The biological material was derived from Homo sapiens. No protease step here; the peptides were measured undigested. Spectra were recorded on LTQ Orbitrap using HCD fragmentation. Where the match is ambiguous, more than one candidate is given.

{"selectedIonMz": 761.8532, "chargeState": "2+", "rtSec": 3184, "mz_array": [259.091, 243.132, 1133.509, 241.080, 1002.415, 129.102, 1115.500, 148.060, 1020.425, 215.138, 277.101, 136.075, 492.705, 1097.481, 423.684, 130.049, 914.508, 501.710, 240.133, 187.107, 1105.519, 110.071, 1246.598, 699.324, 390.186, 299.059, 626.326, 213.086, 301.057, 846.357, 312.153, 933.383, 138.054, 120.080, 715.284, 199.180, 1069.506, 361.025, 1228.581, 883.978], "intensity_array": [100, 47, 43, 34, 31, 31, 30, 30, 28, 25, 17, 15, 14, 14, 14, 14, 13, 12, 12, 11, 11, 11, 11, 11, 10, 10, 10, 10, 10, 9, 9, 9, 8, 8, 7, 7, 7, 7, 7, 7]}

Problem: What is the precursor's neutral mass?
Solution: 1521.692 Da, obtained as 2 × (m/z − 1.00728).

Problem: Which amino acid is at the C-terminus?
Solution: E (glutamate).

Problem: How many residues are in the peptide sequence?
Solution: 14 amino acid residues.

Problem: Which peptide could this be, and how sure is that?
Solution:
  (-17.03)-QKTGTAEM(+15.99)SSILEE (99%)

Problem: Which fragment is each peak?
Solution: 130.05: y1-H2O; 148.06: y1; 215.14: int LE-CO; 240.13: b2; 243.13: int LE; 259.09: y2-H2O; 277.10: y2; 390.19: y3; 423.68: b8 2+; 501.71: b10-H2O 2+; 699.32: b7; 846.36: b8; 1002.42: b10-H2O; 1020.43: b10; 1069.51: b11-CH4SO; 1105.52: a11; 1115.50: b11-H2O; 1133.51: b11; 1228.58: b12-H2O; 1246.60: b12

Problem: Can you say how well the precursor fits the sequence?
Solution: The computed m/z is 761.8507; the error is therefore +3.3 ppm.

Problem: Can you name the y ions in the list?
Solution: y1, y2 and y3.